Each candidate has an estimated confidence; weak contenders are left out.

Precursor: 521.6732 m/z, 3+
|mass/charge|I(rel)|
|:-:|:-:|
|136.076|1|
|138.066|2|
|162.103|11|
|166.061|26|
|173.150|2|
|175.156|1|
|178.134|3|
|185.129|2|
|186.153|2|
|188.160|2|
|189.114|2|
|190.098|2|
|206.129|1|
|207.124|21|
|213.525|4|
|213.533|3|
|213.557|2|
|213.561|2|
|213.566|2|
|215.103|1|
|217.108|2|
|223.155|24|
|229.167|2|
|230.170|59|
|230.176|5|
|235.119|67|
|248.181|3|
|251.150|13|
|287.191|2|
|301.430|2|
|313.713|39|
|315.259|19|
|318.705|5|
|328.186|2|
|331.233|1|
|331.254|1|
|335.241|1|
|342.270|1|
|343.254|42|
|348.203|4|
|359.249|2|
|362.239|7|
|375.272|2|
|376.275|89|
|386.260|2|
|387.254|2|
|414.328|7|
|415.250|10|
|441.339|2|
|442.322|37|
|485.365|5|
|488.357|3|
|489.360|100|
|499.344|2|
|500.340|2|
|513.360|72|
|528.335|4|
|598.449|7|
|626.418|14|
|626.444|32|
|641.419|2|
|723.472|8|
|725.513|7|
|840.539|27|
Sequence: [+229.1629]-LVAIVDPHIK[+229.1629]
Confidence in the match: firm, 99%
Formula: C68[13C]8H129N15[15N]2O17
Monoisotopic mass: 1561.9961 Da
Bonds covered: 9 of 9
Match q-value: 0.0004
Peak assignments:
y1	376.275
y2	489.360
y3	626.418
y3(2+)	313.713
y4	723.472
y4(2+)	362.239
b1	343.254
b2	442.322
b3	513.360
b4	626.444
b5	725.513
b6	840.539
y1-NH3	359.249
a1	315.259
a2	414.328
a3	485.365
a4	598.449
AI internal	185.129
PH-CO internal	207.124
VD internal	215.103
HI-CO internal	223.155
PH internal	235.119
HI internal	251.150
IVD internal	328.186
PHI internal	348.203
tag ion	230.170

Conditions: Sample organism: Mus musculus. Sample conditions: run type: fraction series; material: hippocampus; time: 12 months of age; extract: RIPA-insoluble fraction (8 M urea, 2% SDS); tmt mix: wild type and N40K transgenic; fraction: 29. Cleavage enzyme: trypsin. Which instrument and fragmentation? Q Exactive HF and HCD.